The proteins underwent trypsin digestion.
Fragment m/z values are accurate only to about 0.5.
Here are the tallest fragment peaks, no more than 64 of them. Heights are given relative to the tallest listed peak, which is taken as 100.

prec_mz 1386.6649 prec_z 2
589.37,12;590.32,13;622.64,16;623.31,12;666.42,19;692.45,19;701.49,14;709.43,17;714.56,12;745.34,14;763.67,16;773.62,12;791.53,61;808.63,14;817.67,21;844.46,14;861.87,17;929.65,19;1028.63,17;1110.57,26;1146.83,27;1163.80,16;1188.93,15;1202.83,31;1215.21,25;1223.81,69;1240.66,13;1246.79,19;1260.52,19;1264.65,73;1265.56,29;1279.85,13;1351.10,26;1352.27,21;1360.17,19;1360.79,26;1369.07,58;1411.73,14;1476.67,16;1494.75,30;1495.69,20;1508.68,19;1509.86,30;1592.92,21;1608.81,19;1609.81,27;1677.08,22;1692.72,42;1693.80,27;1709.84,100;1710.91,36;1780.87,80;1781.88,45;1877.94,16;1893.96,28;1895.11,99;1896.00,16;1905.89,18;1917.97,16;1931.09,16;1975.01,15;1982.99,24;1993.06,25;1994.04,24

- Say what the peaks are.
  y5 at 589.37, y7 at 791.53, y12 at 1264.65, y14 at 1494.75, y15 at 1608.81, y16 at 1709.84, y17 at 1780.87, y18 at 1893.96, y19 at 1993.06, y21²⁺ at 1110.57, y23²⁺ at 1223.81, b15 at 1508.68, b16 at 1609.81, y19-H2O at 1975.01, b16-NH3 at 1592.92, y12 iso1 at 1265.56, y14 iso1 at 1495.69, y16 iso1 at 1710.91, y17 iso1 at 1781.88, y19 iso1 at 1994.04

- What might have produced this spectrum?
  APSAPENLVLATNDDTGLSDSDNITNK (near certain)

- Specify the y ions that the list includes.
  y5, y7, y12, y14, y15, y16, y17, y18, y19, y21 and y23.

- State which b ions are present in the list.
  b15 and b16.